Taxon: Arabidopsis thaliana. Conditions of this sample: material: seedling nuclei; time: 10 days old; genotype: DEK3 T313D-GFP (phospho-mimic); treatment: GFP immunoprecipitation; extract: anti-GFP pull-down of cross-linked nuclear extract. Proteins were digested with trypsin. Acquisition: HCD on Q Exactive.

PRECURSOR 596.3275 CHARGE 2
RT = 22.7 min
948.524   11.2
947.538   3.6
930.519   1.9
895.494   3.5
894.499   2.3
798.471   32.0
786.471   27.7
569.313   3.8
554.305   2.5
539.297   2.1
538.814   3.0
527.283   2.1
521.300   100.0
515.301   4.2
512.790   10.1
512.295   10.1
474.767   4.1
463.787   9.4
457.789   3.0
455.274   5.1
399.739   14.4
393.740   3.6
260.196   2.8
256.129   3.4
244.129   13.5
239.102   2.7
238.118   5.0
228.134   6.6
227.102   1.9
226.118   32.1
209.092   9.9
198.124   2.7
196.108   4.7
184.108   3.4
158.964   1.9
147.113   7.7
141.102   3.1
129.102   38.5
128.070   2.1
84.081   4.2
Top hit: DKPSDK[+162.0528]VLK 85%
Modifications: a hexose on K6
Share of listed intensity explained: 30%
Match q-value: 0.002
Residues whose order the peaks leave open: P3-V7
Assigned peaks: imm(K-NH3) (84.081), y_1-H2O (129.102), y_1 (147.113), b_2-H2O (226.118), b_2-NH3 (227.102), b_2 (244.129), y_2 (260.196), y_7 2+ (474.767), y_8 2+ (538.814), y_7-H2O (930.519), y_7 (948.524)